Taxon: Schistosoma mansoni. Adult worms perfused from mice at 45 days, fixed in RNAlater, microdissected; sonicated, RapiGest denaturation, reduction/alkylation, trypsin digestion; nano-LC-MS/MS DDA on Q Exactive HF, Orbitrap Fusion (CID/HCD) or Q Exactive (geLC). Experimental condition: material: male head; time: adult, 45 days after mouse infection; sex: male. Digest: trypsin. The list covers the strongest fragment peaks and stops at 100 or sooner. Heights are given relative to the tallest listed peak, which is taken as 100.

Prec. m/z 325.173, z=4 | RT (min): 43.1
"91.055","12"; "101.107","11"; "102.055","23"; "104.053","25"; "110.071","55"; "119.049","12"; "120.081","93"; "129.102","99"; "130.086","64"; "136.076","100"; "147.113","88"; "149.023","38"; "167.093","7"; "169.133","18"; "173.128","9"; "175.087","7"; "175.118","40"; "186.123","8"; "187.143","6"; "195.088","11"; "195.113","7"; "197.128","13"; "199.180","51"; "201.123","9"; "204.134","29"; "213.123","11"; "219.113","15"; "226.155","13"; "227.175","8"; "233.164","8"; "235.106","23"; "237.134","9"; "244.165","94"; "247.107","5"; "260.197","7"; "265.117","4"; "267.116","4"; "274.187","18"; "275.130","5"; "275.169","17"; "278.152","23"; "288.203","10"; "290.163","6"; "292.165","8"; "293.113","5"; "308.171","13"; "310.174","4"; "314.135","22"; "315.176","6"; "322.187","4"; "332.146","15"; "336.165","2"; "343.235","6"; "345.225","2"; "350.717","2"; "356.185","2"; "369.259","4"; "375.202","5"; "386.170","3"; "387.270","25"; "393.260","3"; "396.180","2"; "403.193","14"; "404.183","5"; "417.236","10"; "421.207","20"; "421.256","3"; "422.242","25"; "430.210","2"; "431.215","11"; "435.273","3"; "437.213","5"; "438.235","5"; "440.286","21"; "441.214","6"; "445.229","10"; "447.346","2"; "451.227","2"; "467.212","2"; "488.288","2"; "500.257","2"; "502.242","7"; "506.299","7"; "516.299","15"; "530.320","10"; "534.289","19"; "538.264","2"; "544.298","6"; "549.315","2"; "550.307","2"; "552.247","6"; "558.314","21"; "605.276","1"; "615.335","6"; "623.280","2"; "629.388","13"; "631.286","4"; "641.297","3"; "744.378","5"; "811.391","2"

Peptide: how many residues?
Its length is 11 residues.

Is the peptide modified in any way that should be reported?
Modifications to report: none.

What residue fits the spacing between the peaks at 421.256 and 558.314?
A residue mass of 137.059, that of histidine (H), matches the observed gap of 137.058.

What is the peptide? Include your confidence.
ILGHHVAEYMK
Estimated confidence: confident, 99%

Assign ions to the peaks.
| m/z | ion |
|---|---|
| 101.107 | K immonium |
| 102.055 | E immonium |
| 104.053 | M immonium |
| 110.071 | H immonium |
| 129.102 | y(1)-H2O |
| 130.086 | y(1)-NH3 |
| 136.076 | Y immonium |
| 147.113 | y(1) |
| 199.180 | a(2) |
| 227.175 | b(2) |
| 278.152 | y(2) |
| 308.171 | int. LGH |
| 332.146 | int. GHH |
| 393.260 | a(4) |
| 421.256 | b(4) |
| 430.210 | y(7)-H2O 2+ |
| 431.215 | int. GHHV |
| 437.213 | int. HVAE |
| 441.214 | y(3) |
| 445.229 | int. LGHH |
| 530.320 | a(5) |
| 552.247 | y(4)-H2O |
| 558.314 | b(5) |
| 623.280 | y(5)-H2O |
| 641.297 | y(5) |